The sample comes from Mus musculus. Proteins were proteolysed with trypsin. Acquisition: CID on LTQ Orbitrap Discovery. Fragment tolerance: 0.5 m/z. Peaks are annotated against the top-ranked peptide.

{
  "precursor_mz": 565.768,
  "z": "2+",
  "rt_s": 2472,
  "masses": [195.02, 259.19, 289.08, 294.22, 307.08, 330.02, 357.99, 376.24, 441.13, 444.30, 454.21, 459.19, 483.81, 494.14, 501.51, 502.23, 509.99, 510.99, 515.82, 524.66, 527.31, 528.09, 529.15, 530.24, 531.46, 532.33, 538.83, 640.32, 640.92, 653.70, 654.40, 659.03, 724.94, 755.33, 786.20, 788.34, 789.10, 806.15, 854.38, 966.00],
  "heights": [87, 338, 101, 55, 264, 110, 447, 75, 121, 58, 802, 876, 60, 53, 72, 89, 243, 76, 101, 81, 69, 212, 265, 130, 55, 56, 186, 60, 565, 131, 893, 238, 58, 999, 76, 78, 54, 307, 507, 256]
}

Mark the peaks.
y2 +C(cam)K 307.08
y3 +F 454.21
y5 +SL 654.40
y6 +T 755.33
y7 +V 854.38
b3 +EM(ox)V 376.24
y2-18 289.08
b4-18 459.19

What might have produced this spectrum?
EM(ox)VTSLFC(cam)K
Reliability: 99%
Other candidates: n/a